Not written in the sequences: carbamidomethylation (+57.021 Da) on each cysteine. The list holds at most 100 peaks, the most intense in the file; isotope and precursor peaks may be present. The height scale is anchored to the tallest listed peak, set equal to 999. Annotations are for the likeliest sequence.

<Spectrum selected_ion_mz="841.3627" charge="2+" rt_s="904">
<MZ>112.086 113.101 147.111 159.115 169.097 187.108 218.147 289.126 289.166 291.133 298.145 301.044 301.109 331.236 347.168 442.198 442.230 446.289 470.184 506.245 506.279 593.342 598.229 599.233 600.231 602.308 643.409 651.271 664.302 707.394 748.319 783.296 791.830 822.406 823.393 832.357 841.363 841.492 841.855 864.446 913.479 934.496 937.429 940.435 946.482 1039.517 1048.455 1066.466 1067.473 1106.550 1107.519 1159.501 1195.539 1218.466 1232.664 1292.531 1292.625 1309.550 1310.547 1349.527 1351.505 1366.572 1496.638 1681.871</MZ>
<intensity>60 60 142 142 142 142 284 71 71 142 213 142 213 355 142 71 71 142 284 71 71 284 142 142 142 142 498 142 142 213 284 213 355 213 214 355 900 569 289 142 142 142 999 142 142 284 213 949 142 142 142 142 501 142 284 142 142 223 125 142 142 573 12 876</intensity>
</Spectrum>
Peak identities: 937.429 is y8+, 1066.466 is y9+, 841.363 is p++, 1366.572 is y12+, 331.236 is y3+, 791.830 is y14++, 832.357 is p-H2O++, 218.147 is y2+, 470.184 is b5-NH3+, 748.319 is y13++, 1309.550 is y11+, 298.145 is b3-H2O+, 822.406 is y7+, 1048.455 is y9-H2O+, 147.111 is y1+, 159.115 is a2+, 169.097 is b2-H2O+, 187.108 is b2+, 599.233 is b6-NH3+, 1067.473 is y9+ M+1, 1218.466 is b11-H2O+, 1292.531 is y11-NH3+, 1349.527 is y12-NH3+, 1351.505 is b12+, 1310.547 is y11+ M+1
Best match: VSEGNEEDDNFDIAK
Chance of being right: 99%
Matched intensity: 51%
Bonds covered: 10 of 14
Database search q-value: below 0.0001
Neutral mass: 1680.711 Da
Stretches of unproven order: N5-E6, D9-D12

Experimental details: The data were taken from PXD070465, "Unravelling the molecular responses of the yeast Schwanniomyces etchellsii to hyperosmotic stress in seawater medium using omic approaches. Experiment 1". Cells lysed, protein cleaned on 1D SDS-PAGE gel, trypsin digestion; nanoLC C18, 45 min gradient, TripleTOF 6600plus in SWATH mode, spectral library from gel slices. Conditions of this sample: organism: Schwanniomyces etchellsii; strain: CECT 11406; material: yeast cells. Protease for the digest: trypsin. What were the spectra measured on? TripleTOF 6600+.